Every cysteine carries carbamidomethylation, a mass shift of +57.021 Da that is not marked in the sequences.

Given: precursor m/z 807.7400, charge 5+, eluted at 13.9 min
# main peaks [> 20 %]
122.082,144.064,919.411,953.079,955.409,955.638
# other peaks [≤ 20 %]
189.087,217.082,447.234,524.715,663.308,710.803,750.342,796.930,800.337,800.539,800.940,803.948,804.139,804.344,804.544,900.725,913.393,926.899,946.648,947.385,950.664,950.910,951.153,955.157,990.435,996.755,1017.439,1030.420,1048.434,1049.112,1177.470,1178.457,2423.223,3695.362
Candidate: DTDSDREAGTETGGENN[Deamidated]DKEEEEKKDETSSSSEANSR [0.30]; or DTDSDREAGTETGGEN[Deamidated]NDKEEEEKKDETSSSSEANSR [0.30]; or DTDSDREAGTETGGENNDKEEEEKKDETSSSSEANSR at M+1 [0.25]
Protein match: Histone-lysine N-methyltransferase EZH2 (EZH2, Q15910)
Position in protein: 377-413
Protein's organism: Homo sapiens
Neutral mass: 4033.664 Da
Peak labels, assuming the first: [(189.09, "a2"), (217.08, "b2"), (447.23, "y4"), (524.72, "b10 2+"), (663.31, "y6"), (750.34, "y7"), (804.14, "precursor-H2O 5+"), (804.34, "precursor-NH3 5+"), (804.54, "precursor-NH3 5+ 13C"), (900.73, "y24 3+"), (947.39, "b9"), (1030.42, "b10-H2O"), (1048.43, "b10"), (1049.11, "y29 3+"), (1177.47, "b11")]

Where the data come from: Sample source (organism): Homo sapiens. enzyme=trypsin. Fragmentation: HCD.